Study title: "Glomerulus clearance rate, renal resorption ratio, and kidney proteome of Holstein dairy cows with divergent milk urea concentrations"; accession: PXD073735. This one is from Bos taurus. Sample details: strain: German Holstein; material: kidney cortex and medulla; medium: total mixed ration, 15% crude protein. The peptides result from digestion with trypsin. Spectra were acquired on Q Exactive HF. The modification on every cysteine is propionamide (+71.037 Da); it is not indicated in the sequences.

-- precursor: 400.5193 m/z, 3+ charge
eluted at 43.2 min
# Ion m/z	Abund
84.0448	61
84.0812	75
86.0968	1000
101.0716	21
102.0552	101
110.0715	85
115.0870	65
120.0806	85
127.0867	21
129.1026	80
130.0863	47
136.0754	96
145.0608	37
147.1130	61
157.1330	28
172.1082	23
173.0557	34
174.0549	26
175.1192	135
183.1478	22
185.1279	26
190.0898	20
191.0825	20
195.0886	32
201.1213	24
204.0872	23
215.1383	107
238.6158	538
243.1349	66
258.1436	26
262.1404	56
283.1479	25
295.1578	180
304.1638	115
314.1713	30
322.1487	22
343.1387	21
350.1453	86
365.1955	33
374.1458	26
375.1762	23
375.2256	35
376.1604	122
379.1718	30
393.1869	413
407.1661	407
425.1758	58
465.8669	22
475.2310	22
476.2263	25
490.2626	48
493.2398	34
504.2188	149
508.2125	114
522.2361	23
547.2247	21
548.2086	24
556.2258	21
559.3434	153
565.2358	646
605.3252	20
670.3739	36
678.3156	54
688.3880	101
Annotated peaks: immonium E-H2O 84.0448, immonium L/I 86.0968, a1 102.0552, immonium H 110.0715, internal GD-CO 145.0608, internal GD 173.0557, y1 175.1192, internal HG 195.0886, b4-H2O++ 204.0872, b3-H2O 350.1453, y2-H2O 375.1762, y2-NH3 376.1604, y2 393.1869, b4-H2O 407.1661, b4 425.1758, y8-H2O++ 476.2263, b5-H2O 504.2188, y3 508.2125, b5 522.2361, y4-H2O 547.2247, y4-NH3 548.2086, y4 565.2358, y5 678.3156
Rank 1: ETHGPLGDW(diox)R
Certainty: very likely
Modified residues: dioxidation on W9 | Theoretical neutral mass: 1198.5367 Da | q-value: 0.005 | Source protein: Delta-1-pyrroline-5-carboxylate dehydrogenase, mitochondrial (ALDH4A1, A7YWE4) | Taxon: Bos taurus